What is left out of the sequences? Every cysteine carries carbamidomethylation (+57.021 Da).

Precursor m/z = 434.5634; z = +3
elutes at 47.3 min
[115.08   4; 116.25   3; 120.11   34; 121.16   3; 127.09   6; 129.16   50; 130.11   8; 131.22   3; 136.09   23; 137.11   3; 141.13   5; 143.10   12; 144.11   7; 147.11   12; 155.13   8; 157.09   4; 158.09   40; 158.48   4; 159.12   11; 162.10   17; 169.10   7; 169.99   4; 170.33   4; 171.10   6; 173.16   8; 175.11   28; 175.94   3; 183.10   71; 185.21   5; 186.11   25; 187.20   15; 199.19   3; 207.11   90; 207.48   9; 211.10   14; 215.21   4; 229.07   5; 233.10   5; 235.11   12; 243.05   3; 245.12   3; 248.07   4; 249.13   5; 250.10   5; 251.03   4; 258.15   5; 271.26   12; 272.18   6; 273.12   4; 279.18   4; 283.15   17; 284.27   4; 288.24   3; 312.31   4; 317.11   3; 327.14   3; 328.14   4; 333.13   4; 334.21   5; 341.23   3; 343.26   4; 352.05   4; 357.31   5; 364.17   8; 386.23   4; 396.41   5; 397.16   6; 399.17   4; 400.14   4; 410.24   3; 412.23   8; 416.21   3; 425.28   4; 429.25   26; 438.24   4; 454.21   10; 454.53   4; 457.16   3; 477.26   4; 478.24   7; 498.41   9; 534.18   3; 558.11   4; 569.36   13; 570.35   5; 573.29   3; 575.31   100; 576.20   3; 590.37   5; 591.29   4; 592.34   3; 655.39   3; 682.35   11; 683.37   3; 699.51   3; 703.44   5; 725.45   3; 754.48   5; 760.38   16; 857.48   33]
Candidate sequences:
1. SFPIPGKPTSDR [secure, 98%]
Chemical formula: C58H92N16O18
Calculated monoisotopic mass: 1300.6776 Da
Cleavages seen: 7 of 11
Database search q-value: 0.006
From protein: Uncharacterized protein (AB1Y20_013583, A0AB34IFI7)
Stretches of unproven order: S1-F2, P3-I4, T9-D11
Peak assignments:
575.31,y(5)
207.11,a(2)
158.09,y(1)-NH3
120.11,Imm-F
857.48,y(8)
175.11,y(1)
429.25,y(8) 2+
760.38,y(7)
235.11,b(2)
454.21,b(9)-H2O 2+
478.24,y(4)
703.44,y(6)
576.20,y(5) M+1

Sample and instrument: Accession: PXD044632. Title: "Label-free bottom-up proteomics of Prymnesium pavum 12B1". Sample species: Prymnesium parvum. The sample: strain: 12B1; material: lyophilized cell pellet; extract: tryptic peptides (urea/SDS lysate). enzyme=trypsin. The fragmentation method was HCD, and the measurements were made on Orbitrap Fusion. Expect fragment mass errors of up to 0.5 m/z.